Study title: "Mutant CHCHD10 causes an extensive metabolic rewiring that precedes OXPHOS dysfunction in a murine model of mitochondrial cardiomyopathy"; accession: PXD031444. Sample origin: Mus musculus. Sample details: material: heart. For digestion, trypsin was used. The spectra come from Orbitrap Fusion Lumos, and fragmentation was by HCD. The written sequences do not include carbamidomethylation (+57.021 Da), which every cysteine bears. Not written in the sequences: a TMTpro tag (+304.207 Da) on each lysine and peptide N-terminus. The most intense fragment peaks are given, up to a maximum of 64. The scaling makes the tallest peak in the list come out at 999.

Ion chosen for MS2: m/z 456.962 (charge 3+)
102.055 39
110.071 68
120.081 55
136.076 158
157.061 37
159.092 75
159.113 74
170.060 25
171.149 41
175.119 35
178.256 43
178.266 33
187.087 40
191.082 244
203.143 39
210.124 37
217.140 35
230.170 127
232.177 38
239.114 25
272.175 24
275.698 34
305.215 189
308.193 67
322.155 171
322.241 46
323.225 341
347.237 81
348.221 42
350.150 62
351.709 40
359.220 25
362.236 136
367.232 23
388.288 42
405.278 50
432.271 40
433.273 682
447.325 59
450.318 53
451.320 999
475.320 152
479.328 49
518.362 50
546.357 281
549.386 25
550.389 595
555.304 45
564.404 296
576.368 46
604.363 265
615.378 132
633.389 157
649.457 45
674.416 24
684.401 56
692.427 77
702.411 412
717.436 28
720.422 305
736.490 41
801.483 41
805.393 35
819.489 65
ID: QLSSVVK
Probability correct: 0.99
Chemical formula: C49[13C]14H111N11[15N]4O17
Calculated mass: 1367.8633 Da
Organism: Mus musculus
Precursor neutral mass: 1367.864 Da
Assignments: 275.698 is y2(2+), 305.215 is whole tag, 405.278 is a1, 433.273 is b1, 451.320 is y1, 518.362 is a2, 546.357 is b2, 550.389 is y2, 615.378 is b3-18, 633.389 is b3, 649.457 is y3, 692.427 is a4, 702.411 is b4-18, 720.422 is b4, 736.490 is y4, 801.483 is b5-18, 819.489 is b5